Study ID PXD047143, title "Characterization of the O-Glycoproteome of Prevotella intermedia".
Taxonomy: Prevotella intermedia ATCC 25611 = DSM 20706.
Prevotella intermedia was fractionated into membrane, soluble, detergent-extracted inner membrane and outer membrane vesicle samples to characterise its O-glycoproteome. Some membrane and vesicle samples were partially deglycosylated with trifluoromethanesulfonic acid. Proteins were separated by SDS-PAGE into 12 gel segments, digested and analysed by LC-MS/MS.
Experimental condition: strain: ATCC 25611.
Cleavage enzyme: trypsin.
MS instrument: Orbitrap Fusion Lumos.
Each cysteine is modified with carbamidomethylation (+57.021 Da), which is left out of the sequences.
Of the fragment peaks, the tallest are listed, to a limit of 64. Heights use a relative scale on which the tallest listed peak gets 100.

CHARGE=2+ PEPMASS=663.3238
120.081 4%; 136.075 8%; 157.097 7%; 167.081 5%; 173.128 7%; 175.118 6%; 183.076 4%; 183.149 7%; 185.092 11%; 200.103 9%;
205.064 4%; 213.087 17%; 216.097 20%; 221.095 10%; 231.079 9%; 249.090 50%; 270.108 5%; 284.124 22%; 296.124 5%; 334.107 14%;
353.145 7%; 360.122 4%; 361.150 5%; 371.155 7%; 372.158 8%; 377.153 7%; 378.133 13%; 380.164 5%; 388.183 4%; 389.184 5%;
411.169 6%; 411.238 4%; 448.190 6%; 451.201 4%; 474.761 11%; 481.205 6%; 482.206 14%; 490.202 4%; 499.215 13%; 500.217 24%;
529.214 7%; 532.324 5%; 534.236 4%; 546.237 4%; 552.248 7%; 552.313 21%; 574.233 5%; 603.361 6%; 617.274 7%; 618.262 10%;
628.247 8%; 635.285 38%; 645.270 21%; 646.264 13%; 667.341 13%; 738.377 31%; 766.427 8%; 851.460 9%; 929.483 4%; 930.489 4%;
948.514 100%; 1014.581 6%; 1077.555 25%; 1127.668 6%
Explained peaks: no assignments
Candidate peptides: unknown